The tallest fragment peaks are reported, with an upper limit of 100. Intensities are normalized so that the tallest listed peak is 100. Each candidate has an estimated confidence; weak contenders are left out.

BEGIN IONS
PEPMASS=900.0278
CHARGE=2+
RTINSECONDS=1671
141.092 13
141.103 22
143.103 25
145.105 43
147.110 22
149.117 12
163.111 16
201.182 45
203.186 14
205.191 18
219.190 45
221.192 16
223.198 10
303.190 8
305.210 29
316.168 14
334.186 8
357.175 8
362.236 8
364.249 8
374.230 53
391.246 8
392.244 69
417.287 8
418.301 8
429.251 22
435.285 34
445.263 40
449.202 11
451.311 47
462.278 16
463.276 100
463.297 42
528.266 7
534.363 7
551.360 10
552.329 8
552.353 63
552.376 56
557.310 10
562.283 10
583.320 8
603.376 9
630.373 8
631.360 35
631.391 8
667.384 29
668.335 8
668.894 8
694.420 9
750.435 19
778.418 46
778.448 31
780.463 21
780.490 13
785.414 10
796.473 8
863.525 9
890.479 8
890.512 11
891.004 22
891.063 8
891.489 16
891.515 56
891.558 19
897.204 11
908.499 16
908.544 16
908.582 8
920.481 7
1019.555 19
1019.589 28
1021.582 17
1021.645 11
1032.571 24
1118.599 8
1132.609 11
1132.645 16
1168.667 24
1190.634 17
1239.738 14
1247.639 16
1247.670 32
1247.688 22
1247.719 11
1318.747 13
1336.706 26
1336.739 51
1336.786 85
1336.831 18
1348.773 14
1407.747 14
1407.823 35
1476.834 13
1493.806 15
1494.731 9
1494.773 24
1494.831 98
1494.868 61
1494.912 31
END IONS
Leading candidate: (+304.21)-SAPAFIQLDTK(+304.21) (0.99)
Mass error: -2.2 ppm; Explained intensity: 40%; Bonds covered: 10 of 10; Precursor neutral mass: 1798.041 Da; Residues the ladder does not order: none
Peak annotations:
305.210 → cleaved tag
316.168 → internal-PAF
357.175 → internal-QLD
364.249 → a1
392.244 → b1
429.251 → internal-PAFI
435.285 → a2
445.263 → b2-H2O
451.311 → y1
463.276 → b2
534.363 → y2-H2O
552.376 → y2
557.310 → internal-PAFIQ
603.376 → a4
631.360 → b4
667.384 → y3
668.894 → y9^2
778.448 → b5
780.490 → y4
863.525 → a6
890.512 → y5-H2O
891.515 → b6
908.544 → y5
1019.589 → b7
1132.645 → b8
1168.667 → y7
1239.738 → y8
1247.688 → b9
1318.747 → y9-H2O
1336.786 → y9
1407.823 → y10

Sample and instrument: The sample was obtained from Arachis hypogaea. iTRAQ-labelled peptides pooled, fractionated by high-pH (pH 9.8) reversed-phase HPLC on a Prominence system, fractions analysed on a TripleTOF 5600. Conditions of this sample: run type: fraction series; material: shell; extract: high-pH reversed-phase peptide fraction; itraq channels: mixed treatment conditions. The sample was digested using trypsin. Tandem mass spectra were obtained on TripleTOF 5600.